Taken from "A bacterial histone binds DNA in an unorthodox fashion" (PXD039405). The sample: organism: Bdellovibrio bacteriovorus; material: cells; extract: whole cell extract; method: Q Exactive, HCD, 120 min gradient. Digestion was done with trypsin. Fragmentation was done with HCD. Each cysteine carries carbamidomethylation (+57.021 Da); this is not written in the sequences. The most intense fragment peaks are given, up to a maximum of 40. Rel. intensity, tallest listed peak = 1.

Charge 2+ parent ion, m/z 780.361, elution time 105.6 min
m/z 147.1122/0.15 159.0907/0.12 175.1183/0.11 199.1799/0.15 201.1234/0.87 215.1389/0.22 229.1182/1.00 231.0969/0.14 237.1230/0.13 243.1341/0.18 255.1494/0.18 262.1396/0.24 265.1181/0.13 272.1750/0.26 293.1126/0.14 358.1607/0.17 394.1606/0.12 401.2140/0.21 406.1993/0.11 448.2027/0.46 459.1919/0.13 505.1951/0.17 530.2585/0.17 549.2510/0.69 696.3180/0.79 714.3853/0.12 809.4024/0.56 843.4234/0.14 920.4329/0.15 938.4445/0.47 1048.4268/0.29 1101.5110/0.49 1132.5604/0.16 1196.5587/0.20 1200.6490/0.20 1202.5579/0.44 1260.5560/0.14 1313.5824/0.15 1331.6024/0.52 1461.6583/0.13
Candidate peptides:
1) VEETYELFTGEDK, 99%
Modified residues: none
Formula: C69H102N14O27
Cleavages seen: 10 of 12
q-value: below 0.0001
Protein match: YicC family protein (Bd1567, Q6MMQ8)
Residues: 119-131
Organism: Bdellovibrio bacteriovorus
Precursor neutral mass: 1558.707 Da
Peak assignments: 147.1122 y1+ | 201.1234 a2+ | 215.1389 int. EL-CO | 229.1182 b2+ | 231.0969 int. ET | 237.1230 int. TY-CO | 243.1341 int. EL | 262.1396 y2+ | 265.1181 int. TY | 293.1126 int. YE | 358.1607 b3+ | 394.1606 int. ETY | 406.1993 int. YEL | 448.2027 y4+ | 549.2510 y5+ | 696.3180 y6+ | 809.4024 y7+ | 920.4329 y8-H2O+ | 938.4445 y8+ | 1101.5110 y9+ | 1202.5579 y10+ | 1313.5824 y11-H2O+ | 1331.6024 y11+